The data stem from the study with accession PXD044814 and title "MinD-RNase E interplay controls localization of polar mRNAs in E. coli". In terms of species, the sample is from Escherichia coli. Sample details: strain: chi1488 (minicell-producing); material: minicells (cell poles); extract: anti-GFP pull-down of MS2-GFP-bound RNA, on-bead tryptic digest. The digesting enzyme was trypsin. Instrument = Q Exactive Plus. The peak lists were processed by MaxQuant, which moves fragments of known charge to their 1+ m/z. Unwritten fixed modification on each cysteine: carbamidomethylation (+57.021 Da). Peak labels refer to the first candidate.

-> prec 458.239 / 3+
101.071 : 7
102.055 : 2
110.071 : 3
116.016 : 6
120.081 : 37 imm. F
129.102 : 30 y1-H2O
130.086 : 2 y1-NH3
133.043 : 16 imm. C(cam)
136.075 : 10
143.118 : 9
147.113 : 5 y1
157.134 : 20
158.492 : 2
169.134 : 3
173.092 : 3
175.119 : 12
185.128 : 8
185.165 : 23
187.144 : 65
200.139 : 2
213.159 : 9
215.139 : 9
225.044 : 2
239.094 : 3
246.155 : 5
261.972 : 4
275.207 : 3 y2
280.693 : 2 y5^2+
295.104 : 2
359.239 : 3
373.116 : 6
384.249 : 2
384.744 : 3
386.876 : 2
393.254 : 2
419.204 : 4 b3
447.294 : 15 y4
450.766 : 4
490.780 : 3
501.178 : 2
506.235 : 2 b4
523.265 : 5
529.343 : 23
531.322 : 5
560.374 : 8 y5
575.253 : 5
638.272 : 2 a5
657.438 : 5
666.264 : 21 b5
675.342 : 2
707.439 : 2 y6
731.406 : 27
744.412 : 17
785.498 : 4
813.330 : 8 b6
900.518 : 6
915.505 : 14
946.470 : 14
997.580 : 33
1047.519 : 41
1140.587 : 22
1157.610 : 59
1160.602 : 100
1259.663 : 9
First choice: RFDSCFLTAKK (prob. 0.90)
Molecular formula: C61H97N17O17S; Bond coverage: 7 of 10; Order not shown by the fragments: R1-D3, T8-A9